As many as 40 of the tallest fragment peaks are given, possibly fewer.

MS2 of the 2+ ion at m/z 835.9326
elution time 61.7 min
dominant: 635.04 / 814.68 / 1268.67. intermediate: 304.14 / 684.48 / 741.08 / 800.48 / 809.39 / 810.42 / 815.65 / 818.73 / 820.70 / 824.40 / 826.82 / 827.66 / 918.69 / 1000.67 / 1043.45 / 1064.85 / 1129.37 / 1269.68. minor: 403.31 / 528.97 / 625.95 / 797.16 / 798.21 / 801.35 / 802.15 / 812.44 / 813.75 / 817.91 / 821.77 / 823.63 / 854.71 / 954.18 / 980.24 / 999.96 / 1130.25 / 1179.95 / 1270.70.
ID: (carb)-FLVPDHVNMSELVK, low
Precursor neutral mass: 1669.851 Da
Assignments:
mz,ion
528.97,y9^2
1268.67,y11
635.04,y11^2
684.48,y12^2
741.08,y13^2
304.14,b2
403.31,b3
625.95,y11-18^2
826.82,parent-18^2
1269.68,y11 M+1

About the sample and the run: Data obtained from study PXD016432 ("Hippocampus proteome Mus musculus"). Organism: Mus musculus. enzyme=trypsin. Fragmentation by CID; spectra measured on Orbitrap Fusion ETD. Fragment m/z values are accurate only to about 0.5.